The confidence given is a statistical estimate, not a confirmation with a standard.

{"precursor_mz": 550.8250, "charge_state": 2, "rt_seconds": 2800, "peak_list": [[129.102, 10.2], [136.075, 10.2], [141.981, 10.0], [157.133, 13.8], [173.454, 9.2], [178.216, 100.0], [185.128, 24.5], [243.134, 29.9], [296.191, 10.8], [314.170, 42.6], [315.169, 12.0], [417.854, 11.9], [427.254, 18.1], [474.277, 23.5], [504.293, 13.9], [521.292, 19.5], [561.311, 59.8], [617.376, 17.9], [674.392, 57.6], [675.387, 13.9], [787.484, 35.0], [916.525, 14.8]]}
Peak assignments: y3 +GK(+114.04)R at 474.277, y4 +S at 561.311, y5 +L at 674.392, y6 +L at 787.484, y7 +E at 916.525, b2 +LA at 185.128, b3 +E at 314.170, b4 +L at 427.254, a2 at 157.133, int. EL at 243.134
Proposed peptides:
  LAELLSGK(+114.04)R [99%]
PTMs: a diglycine remnant of ubiquitin on K8; Precursor mass error: +0.4 ppm; Intensity explained: 57%; Protein match: Calpain-15 (CAPN15, O75808); Precursor neutral mass: 1099.635 Da; Order not fixed by the main ion series: L1-A2, G7-R9

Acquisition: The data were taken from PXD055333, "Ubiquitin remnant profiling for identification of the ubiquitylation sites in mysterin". Taxon: Homo sapiens. Experimental condition: strain: HEK293T; material: cells; genotype: mysterin RING finger and RZ finger mutant (H4014N/H4509A) overexpression; extract: K-ε-GG ubiquitin remnant peptide enrichment. enzyme=trypsin. MS2 spectra: HCD, acquired on Orbitrap Fusion Lumos.